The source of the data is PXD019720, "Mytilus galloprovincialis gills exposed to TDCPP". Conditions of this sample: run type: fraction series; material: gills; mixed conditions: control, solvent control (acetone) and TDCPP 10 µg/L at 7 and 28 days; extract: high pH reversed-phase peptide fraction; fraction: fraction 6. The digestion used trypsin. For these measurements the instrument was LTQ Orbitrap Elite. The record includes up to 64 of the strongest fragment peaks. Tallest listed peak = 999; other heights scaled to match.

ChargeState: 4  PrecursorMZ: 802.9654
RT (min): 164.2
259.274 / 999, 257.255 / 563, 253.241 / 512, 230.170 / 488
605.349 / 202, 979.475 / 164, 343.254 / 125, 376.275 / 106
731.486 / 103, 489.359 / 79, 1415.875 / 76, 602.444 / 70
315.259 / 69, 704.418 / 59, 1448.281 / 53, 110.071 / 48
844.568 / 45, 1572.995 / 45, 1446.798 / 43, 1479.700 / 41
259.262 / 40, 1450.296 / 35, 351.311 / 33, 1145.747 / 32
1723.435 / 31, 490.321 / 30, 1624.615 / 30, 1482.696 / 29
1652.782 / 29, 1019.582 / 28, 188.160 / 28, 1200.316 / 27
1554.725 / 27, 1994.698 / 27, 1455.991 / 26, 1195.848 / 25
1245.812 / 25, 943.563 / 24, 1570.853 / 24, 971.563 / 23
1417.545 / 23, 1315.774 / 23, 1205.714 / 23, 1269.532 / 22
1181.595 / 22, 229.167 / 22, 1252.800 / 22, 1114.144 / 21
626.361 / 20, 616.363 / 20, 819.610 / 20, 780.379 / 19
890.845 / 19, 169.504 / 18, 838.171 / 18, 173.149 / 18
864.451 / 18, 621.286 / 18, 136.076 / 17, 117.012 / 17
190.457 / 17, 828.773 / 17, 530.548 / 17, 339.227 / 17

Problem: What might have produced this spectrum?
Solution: (+229.16)-IFDVC(+57.02)DANK(+229.16)DGNVTK(+229.16)LELLK(+229.16) (0.99)

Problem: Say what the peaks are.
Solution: 376.275 y1 +K(+229.16); 489.359 y2 +L; 602.444 y3 +L; 731.486 y4 +E; 844.568 y5 +L; 1572.995 y10; 343.254 b1 +(+229.16)-I; 490.321 b2 +F; 605.349 b3 +D; 704.418 b4 +V; 864.451 b5 +C(+57.02); 979.475 b6 +D; 315.259 a1; 230.170 tag ion

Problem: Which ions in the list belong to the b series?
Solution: b1, b2, b3, b4, b5 and b6.

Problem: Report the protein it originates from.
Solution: Sulfhydryl light chain (MGAL_10B003648, A0A8B6FBT9), residues 11 to 30.

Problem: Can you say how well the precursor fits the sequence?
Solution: Compared with the calculated m/z (802.9660), the error amounts to -0.7 ppm.